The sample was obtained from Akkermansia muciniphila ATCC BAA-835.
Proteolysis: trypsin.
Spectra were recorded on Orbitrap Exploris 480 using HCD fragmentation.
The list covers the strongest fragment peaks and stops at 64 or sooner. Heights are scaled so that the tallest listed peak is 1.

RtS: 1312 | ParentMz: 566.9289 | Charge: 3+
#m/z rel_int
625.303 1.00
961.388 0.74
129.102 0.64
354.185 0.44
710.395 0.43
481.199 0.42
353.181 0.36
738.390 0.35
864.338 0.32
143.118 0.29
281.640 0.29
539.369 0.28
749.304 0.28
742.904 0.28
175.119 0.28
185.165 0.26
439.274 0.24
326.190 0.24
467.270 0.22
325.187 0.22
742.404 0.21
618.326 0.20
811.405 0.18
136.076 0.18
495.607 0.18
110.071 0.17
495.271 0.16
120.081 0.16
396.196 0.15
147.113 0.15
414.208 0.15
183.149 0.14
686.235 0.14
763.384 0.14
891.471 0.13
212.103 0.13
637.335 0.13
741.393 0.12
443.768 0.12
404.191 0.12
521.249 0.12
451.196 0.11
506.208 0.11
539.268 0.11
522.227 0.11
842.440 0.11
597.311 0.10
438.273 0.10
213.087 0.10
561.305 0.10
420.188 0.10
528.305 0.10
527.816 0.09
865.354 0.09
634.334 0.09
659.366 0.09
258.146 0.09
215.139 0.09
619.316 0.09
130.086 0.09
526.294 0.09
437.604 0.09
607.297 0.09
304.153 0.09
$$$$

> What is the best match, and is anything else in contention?
ERQPNIPDGWDDEK [99%]

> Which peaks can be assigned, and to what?
147.113 (y1), 506.208 (y4), 749.304 (y6), 864.338 (y7), 961.388 (y8), 481.199 (y8^2), 414.208 (b3), 625.303 (b5), 738.390 (b6), 129.102 (y1-18), 130.086 (y1-17), 258.146 (y2-18), 396.196 (b3-18), 607.297 (b5-18), 304.153 (b5-18^2), 597.311 (a5), 710.395 (a6), 325.187 (internal PNI), 686.235 (internal PDGWDD)

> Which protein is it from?
exo-alpha-sialidase (Amuc_0625, B2UPI5), residues 149 to 162.

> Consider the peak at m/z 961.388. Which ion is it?
The peak at m/z 961.388 is the ion y8, which here means the last 8 residues (PDGWDDEK), charge 1+.